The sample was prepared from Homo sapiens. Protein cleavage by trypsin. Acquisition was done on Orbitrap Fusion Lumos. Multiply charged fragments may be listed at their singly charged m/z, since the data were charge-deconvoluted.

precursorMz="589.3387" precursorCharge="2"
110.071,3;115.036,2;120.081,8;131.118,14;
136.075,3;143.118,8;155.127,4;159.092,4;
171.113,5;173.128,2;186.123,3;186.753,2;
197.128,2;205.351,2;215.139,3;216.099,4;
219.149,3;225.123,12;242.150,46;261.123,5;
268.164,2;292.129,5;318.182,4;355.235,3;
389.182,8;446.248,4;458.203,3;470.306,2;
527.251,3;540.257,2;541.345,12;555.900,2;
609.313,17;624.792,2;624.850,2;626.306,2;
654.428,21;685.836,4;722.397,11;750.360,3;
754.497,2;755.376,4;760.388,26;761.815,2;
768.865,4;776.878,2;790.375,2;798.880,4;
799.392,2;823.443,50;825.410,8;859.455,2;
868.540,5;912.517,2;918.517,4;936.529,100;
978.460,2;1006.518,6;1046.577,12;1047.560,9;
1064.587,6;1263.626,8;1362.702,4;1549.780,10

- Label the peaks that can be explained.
  y1+ (155.127) | y3+ (446.248) | y4+ (609.313) | y5+ (722.397) | y6+ (823.443) | y7+ (936.529) | y8+ (1064.587) | b2+ (242.150) | b3+ (355.235) | y7-H2O+ (918.517) | y8-H2O+ (1046.577) | y8-NH3+ (1047.560) | b2-NH3+ (225.123) | b8-NH3+ (1006.518) | int(LT-H2O) (197.128) | int(LT) (215.139) | int(YQ) (292.129) | imm(Y) (136.075)

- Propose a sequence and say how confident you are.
  - LQLTLYQYK(+8) (confidence 0.99)

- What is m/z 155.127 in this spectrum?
  That's y1+ at m/z 155.127, in other words the last residue (K), charge 1+.